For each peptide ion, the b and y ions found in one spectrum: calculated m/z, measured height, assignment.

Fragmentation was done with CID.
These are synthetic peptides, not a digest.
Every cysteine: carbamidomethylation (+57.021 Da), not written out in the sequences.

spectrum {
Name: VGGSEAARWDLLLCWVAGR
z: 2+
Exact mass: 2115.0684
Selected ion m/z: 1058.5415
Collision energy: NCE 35
#m/e,abundance,assignment
402.2459,2,y4
457.7276,1,b9^2
571.7831,2,b11^2
572.2675,1,b7
588.3253,4,y5
684.8671,2,b13^2
694.8608,1,y11^2
728.3686,8,b8
748.3559,12,y6
764.8824,3,b14^2
772.9114,4,y12^2
808.4299,2,y13^2
843.9485,32,y14^2
857.9221,2,b15^2
861.4399,12,y7
907.4564,3,b16^2
908.4698,8,y15^2
914.4479,8,b9
942.9749,3,b17^2
951.9858,3,y16^2
971.4857,5,b18^2
974.5240,12,y8
980.4965,11,y17^2
1009.0073,6,y18^2
1029.4749,100,b10
1087.6082,77,y9
1142.5588,9,b11
1202.6350,14,y10
1255.6429,10,b12
1368.7271,13,b13
1388.7144,23,y11
1528.7577,7,b14
1544.8154,2,y12
1686.8896,4,y14
1714.8370,4,b15
1813.9054,4,b16
1884.9425,2,b17
1941.9640,7,b18
1959.9857,5,y17
}

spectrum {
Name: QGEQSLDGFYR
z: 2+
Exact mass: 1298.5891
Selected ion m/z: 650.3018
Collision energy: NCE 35
#m/e,abundance,assignment
315.1299,11,b3
338.1823,44,y2
485.2507,17,y3
493.2405,6,y8^2
542.2722,100,y4
643.3046,11,b6
657.2991,78,y5
758.3315,17,b7
770.3832,44,y6
857.4152,72,y7
985.4738,17,y8
1114.5164,6,y9
}

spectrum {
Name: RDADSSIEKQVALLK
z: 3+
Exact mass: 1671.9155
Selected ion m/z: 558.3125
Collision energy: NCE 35
#m/e,abundance,assignment
222.6627,3,y4^2
260.1969,19,y2
272.1353,5,b2
316.6353,3,b6^2
336.2262,1,y6^2
343.1725,2,b3
373.2809,11,y3
400.2737,28,y7^2
444.3181,26,y4
458.1994,86,b4
464.7949,9,y8^2
501.7462,3,b9^2
521.3370,14,y9^2
543.3865,28,y5
545.2314,14,b5
565.7755,8,b10^2
608.3690,59,y11^2
615.3097,26,b11^2
632.2634,53,b6
650.8282,19,b12^2
665.8824,2,y12^2
671.4450,69,y6
701.4010,4,y13^2
707.3702,62,b13^2
745.3475,77,b7
758.9145,4,y14^2
763.9123,40,b14^2
799.5400,38,y7
874.3901,100,b8
928.5826,29,y8
1002.4850,17,b9
1041.6666,2,y9
1130.5437,4,b10
1229.6121,2,b11
}

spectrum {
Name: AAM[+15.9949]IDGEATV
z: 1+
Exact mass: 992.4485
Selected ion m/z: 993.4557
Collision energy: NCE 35
#m/e,abundance,assignment
403.2010,2,b4
518.2279,12,b5
575.2494,5,b6
591.2620,5,y6
704.3461,45,y7
775.3291,81,b8
851.3815,6,y8
876.3768,100,b9
922.4186,2,y9
}

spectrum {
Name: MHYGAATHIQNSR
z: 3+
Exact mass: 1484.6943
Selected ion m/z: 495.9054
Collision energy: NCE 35
#m/e,abundance,assignment
269.1067,20,b2
376.1939,2,y3
377.7014,3,y6^2
428.2252,2,y7^2
432.1700,7,b3
435.1898,4,b8^2
463.7438,3,y8^2
504.2525,8,y4
527.7731,16,y10^2
560.2286,7,b5
609.3047,100,y11^2
617.3365,7,y5
677.8342,14,y12^2
754.3954,2,y6
855.4431,1,y7
}